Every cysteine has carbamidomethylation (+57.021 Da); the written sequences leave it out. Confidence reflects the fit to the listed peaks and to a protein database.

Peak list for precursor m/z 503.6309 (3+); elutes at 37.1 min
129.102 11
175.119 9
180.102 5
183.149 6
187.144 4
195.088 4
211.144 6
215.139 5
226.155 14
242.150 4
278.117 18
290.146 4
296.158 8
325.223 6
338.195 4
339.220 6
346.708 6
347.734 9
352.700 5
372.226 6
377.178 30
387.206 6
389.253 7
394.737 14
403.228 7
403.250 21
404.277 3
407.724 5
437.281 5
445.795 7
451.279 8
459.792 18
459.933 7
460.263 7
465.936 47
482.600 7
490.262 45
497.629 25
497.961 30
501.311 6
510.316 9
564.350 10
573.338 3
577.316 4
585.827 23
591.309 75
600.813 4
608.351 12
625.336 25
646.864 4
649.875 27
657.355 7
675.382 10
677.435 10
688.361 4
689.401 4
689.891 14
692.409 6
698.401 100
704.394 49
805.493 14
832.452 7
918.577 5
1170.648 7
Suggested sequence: LPKPQLQLTLSDR (99%)
PTMs: none | Calculated mass: 1507.8722 Da | Order not fixed by the main ion series: P4-Q5
Assignments: y1+ = 175.119; a2+ = 183.149; internal LT-CO = 187.144; b2+ = 211.144; internal LT = 215.139; internal PK = 226.155; internal QL = 242.150; y2+ = 290.146; y5++ = 296.158; b6++ = 339.220; y6++ = 352.700; y3+ = 377.178; b7-NH3++ = 394.737; b7++ = 403.250; y7-H2O++ = 407.724; b8-NH3++ = 451.279; b8++ = 459.792; y12+++ = 465.936; y4+ = 490.262; precursor-H2O+++ = 497.629; precursor-NH3+++ = 497.961; b9-H2O++ = 501.311; b9++ = 510.316; b5+ = 564.350; y10-NH3++ = 577.316; y10++ = 585.827; y5+ = 591.309; y11++ = 649.875; b6+ = 677.435; y12-H2O++ = 689.401; y12-NH3++ = 689.891; internal PKPQLQ = 692.409; y12++ = 698.401; y6+ = 704.394; b7+ = 805.493; y7+ = 832.452; b8+ = 918.577; y10+ = 1170.648

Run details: Sample details: run type: standard. Fragmentation: HCD. No biological sample was used; the peptides were synthesised.